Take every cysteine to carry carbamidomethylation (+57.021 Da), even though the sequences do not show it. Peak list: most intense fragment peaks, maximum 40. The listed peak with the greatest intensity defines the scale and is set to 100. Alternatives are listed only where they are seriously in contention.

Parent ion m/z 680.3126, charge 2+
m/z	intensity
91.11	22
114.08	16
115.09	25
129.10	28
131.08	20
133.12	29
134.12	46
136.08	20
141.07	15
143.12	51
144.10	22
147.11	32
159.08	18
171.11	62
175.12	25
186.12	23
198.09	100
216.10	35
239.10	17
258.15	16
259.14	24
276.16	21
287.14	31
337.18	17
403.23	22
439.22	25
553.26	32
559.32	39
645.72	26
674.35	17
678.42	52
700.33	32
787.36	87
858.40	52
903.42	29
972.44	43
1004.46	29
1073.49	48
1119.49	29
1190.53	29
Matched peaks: 147.11 is y1, 276.16 is y2, 439.22 is y3, 553.26 is y4, 700.33 is y5, 787.36 is y6, 858.40 is y7, 972.44 is y8, 1073.49 is y9, 159.08 is b2, 216.10 is b3, 287.14 is b4, 129.10 is y1-H2O, 258.15 is y2-H2O, 141.07 is b2-H2O, 198.09 is b3-H2O, 131.08 is a2, 259.14 is a4, 136.08 is immonium Y
Top hit: ASGATNASFNYEK
P(correct): 99%
Calculated monoisotopic mass: 1358.6103 Da
Precursor mass error: +0.3 ppm
Explained intensity: 52%
Cleavages seen: 11 of 12
Residues whose order the peaks leave open: A1-S2

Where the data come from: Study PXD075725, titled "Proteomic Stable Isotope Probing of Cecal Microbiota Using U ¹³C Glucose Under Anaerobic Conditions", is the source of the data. Conditions of this sample: organism: mouse cecal microbiota; treatment: 100% U-13C glucose labelling; medium: deoxygenated M9 medium with 0.3 g/L sodium thioglycolate; setting: anaerobic incubation. Protease for the digest: trypsin. Instrument used: Orbitrap Fusion Lumos. Fragmentation used: HCD.